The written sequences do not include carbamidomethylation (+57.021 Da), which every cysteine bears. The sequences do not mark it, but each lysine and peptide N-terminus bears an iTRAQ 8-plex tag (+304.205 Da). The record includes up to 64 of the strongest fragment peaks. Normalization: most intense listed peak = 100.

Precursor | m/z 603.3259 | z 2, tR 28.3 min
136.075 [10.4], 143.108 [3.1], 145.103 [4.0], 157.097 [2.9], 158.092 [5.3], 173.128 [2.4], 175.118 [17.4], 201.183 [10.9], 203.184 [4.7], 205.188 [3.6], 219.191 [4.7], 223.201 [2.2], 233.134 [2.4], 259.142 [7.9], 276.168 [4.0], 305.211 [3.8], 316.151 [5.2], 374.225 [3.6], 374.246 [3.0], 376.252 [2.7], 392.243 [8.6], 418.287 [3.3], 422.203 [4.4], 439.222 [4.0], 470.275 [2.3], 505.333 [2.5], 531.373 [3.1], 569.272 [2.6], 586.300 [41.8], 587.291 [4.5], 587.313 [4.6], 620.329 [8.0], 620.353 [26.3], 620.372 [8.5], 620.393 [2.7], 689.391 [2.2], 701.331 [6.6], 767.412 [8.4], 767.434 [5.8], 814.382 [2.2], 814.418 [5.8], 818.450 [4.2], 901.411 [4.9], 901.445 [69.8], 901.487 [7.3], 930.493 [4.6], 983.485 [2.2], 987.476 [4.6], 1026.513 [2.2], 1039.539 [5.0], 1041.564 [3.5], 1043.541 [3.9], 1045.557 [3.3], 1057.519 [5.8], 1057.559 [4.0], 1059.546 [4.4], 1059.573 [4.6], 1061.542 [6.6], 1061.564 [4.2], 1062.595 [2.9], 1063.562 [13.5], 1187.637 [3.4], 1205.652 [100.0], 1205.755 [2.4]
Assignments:
  175.118 y1 +R
  276.168 y2 +T
  439.222 y3 +Y
  586.300 y4 +F
  701.331 y5 +D
  814.418 y6 +L
  392.243 b1 +S
  505.333 b2 +L
  620.353 b3 +D
  767.434 b4 +F
  930.493 b5 +Y
  158.092 y1-NH3
  259.142 y2-NH3
  422.203 y3-NH3
  569.272 y4-NH3
  1205.652 precursor
  136.075 immonium Y
Peptide: SLDFYTR (0.99)
Mods: only the fixed ones; Chemical formula: C48[13C]7H84N13[15N]O16; Calculated monoisotopic mass: 1204.6395 Da; Error: -1.9 ppm; Share of listed intensity explained: 49%; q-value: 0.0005; From protein: Lactoylglutathione lyase (GLO1, A0ABI7ZTF7); Location: 45-51; Neutral mass: 1204.637 Da

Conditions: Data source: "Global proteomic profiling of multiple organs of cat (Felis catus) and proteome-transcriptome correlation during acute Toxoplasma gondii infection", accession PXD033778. In terms of species, the sample is from Felis catus. Experimental condition: time: 7 days post-infection. Enzyme used for proteolysis: trypsin. Analysis was carried out on TripleTOF 5600.